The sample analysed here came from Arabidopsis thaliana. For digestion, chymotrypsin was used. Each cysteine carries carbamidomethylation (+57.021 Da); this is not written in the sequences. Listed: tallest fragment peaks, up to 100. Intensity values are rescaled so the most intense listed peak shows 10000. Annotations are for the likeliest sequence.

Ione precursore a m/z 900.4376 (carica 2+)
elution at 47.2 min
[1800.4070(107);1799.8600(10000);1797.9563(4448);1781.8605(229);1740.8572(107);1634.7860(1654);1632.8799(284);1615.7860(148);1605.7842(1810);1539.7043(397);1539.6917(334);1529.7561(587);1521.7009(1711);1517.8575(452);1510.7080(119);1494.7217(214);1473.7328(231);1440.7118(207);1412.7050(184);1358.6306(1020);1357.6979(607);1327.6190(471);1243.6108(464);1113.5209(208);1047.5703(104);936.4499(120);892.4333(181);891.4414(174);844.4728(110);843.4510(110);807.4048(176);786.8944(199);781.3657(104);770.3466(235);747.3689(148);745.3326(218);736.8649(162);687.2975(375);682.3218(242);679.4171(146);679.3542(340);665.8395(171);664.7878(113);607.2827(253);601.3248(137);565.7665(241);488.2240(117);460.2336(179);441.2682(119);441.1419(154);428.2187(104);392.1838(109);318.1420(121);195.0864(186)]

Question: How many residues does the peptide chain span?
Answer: Its length is 16 residues.

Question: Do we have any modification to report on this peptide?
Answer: No reportable modification.

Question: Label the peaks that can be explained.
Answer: 807.4048 -> y6 | 1605.7842 -> y14 | 195.0864 -> b2 | 607.2827 -> b6 | 565.7665 -> b11^2 | 1243.6108 -> b12 | 1358.6306 -> b13 | 1521.7009 -> b14 | 1634.7860 -> b15 | 460.2336 -> b5-18 | 1799.8600 -> precursor | 392.1838 -> internal IDY

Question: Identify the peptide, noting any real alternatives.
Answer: GHPSVEGDITHIDYLF
Confidence: confident, 99%

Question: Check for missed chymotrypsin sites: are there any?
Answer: No cut occurred after Y14 and L15, so the count is 2.

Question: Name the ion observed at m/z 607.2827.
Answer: Ion: b6. m/z: 607.2827. Corresponds to the first 6 residues (GHPSVE), charge 1+.

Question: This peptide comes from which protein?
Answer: Serine/threonine-protein phosphatase BSU1 (BSU1, Q9LR78), residues 526 to 541; number of other genes with the same peptide: 2.

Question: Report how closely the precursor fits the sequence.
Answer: Compared with the calculated m/z (900.4336), the error amounts to +4.5 ppm.